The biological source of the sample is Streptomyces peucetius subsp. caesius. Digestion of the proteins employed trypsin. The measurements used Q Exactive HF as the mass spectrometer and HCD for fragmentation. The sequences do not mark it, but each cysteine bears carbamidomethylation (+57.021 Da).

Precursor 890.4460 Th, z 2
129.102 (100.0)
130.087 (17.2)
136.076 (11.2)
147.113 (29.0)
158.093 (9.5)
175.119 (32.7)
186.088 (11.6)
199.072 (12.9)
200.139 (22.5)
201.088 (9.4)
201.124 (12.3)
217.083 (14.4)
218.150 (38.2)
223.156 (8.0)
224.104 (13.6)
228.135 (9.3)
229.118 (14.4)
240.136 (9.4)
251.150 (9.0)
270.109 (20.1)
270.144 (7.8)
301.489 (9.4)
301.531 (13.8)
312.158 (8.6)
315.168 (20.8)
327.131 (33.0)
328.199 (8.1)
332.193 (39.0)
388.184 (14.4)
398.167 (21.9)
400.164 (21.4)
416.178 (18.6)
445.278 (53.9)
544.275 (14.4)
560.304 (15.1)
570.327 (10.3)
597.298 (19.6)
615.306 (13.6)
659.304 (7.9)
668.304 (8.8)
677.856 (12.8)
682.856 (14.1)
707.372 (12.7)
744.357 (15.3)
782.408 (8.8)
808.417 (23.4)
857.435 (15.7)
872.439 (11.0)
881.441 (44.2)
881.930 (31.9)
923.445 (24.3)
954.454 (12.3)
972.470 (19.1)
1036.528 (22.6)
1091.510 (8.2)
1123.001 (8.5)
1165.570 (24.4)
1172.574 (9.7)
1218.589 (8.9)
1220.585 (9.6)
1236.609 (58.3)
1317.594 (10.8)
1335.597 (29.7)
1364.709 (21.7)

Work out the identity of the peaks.
mz,ion
147.113,y1 +K
218.150,y2 +A
332.193,y3 +N
445.278,y4 +L
560.304,y5 +D
707.372,y6 +F
808.417,y7 +T
923.445,y8 +D
1036.528,y9 +I
1165.570,y10 +E
1236.609,y11 +A
1364.709,y12 +K
682.856,y12++
782.408,y15++ +AGA
217.083,b2 +ES
416.178,b5 +AGA
544.275,b6 +K
615.306,b7 +A
744.357,b8 +E
857.435,b9 +I
972.470,b10 +D
1220.585,b12 +TF
1335.597,b13 +D
668.304,b13++
129.102,y1-H2O
130.087,y1-NH3
200.139,y2-H2O
201.124,y2-NH3
315.168,y3-NH3
1218.589,y11-H2O
199.072,b2-H2O
270.109,b3-H2O
327.131,b4-H2O
398.167,b5-H2O
597.298,b7-H2O
954.454,b10-H2O
1317.594,b13-H2O
659.304,b13-H2O++
388.184,a5
881.441,precursor-H2O++
881.930,precursor-NH3++
158.093,internal NA-CO
186.088,internal NA
201.088,internal AE
228.135,internal LN
229.118,internal ID
328.199,internal AGAK

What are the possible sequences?
ESAGAKAEIDTFDLNAK
ID confidence: secure, 99%
Next best: none

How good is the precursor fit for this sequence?
Calculation gives m/z 890.4416, hence an error of +4.9 ppm.

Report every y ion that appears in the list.
y1, y2, y3, y4, y5, y6, y7, y8, y9, y10, y11, y12 and y15.

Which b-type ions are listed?
b2, b5, b6, b7, b8, b9, b10, b12 and b13.